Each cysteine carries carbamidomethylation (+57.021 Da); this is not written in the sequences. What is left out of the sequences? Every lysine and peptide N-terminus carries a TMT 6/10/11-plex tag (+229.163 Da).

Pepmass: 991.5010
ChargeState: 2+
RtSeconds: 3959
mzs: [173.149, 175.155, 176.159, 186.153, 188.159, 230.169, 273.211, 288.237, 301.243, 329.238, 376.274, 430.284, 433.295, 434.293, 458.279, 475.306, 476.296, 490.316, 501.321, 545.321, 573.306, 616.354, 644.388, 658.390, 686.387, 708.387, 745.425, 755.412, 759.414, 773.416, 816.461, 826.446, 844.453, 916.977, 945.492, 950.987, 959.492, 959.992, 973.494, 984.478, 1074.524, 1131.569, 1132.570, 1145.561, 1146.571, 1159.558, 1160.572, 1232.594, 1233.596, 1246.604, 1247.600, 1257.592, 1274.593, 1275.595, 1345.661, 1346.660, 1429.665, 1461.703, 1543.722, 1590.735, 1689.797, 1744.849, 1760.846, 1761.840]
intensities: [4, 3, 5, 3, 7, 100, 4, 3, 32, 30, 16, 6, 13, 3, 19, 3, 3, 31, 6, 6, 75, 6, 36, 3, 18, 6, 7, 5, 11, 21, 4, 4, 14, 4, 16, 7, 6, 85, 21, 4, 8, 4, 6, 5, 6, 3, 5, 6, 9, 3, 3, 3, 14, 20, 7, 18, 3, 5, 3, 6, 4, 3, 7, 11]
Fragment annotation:
376.274	y(1)
433.295	y(2)
490.316	y(3)
708.387	y(5)
329.238	b(1)
458.279	b(2)
573.306	b(3)
686.387	b(4)
773.416	b(5)
844.453	b(6)
973.494	b(7)
1159.558	b(8)
1274.593	b(9)
1345.661	b(10)
644.388	y(5)-CH4SO
759.414	y(6)-CH4SO
945.492	y(7)-CH4SO
755.412	b(5)-H2O
826.446	b(6)-H2O
301.243	a(1)
430.284	a(2)
545.321	a(3)
658.390	a(4)
745.425	a(5)
816.461	a(6)
1246.604	a(9)
959.492	precursor-CH4SO^2
230.169	whole tag
1247.600	a(9) isotope
1275.595	b(9) isotope
Match: VEDLSAEWDAM(+15.99)GGK [near certain, 99%]
Modified residues: oxidation on M11; Formula: C80[13C]8H138N18[15N]2O29S; Calculated mass: 1980.9868 Da; Precursor error: +0.3 ppm; Matched intensity: 68%; Backbone bonds with an ion: 13 of 13; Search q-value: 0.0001; Source protein: Fibronectin type III and SPRY domain-containing protein 1 (Fsd1, Q7TPM6); Residues: 283-296; Measured neutral mass: 1980.987 Da; Residues the ladder does not order: none

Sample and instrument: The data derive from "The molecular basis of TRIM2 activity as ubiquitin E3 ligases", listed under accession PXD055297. Species listed for the study: Homo sapiens and Mus musculus. Sample conditions: method: TMT isobaric labelling, high pH reversed-phase fractionation, nanoLC-MS/MS DDA; fraction: fraction 11. The proteins underwent trypsin digestion. Dissociation method: HCD.